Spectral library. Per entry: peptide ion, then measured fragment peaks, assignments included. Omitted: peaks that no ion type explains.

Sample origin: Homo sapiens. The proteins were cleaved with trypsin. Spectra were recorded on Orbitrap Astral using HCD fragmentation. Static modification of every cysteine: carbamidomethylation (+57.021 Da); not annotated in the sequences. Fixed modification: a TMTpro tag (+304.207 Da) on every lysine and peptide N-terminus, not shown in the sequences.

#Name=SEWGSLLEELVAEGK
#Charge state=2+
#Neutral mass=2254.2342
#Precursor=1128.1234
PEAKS
1) 305.215 : 230 = whole tag
2) 451.318 : 163 = y1
3) 508.342 : 738 = y2
4) 521.288 : 405 = b2
5) 637.385 : 240 = y3
6) 707.370 : 175 = b3
7) 708.417 : 1000 = y4
8) 851.419 : 492 = b5
9) 920.566 : 487 = y6
10) 1077.585 : 301 = b7
11) 1119.107 : 159 = p-H2O²⁺
12) 1160.640 : 172 = y8-H2O
13) 1178.656 : 150 = y8
14) 1206.634 : 256 = b8
15) 1335.684 : 552 = b9
16) 1547.830 : 216 = b11
//
Conf.: near certain

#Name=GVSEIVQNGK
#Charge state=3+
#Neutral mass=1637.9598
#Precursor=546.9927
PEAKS
1) 199.071 : 27 = int(SE-H2O)
2) 217.081 : 19 = int(SE)
3) 228.134 : 72 = int(VQ)
4) 243.109 : 28 = int(QN)
5) 305.215 : 87 = whole tag
6) 362.236 : 44 = b1
7) 433.310 : 29 = a2
8) 451.320 : 101 = y1
9) 461.303 : 132 = b2
10) 508.341 : 296 = y2
11) 530.325 : 62 = b3-H2O
12) 605.356 : 66 = y3-NH3
13) 622.384 : 295 = y3
14) 649.384 : 94 = a4
15) 659.366 : 68 = b4-H2O
16) 677.378 : 1000 = b4
17) 733.415 : 159 = y4-NH3
18) 750.442 : 84 = y4
19) 762.467 : 91 = a5
20) 772.455 : 24 = b5-H2O
21) 790.462 : 521 = b5
22) 849.507 : 25 = y5
23) 861.531 : 24 = a6
24) 889.531 : 102 = b6
//
Conf.: near certain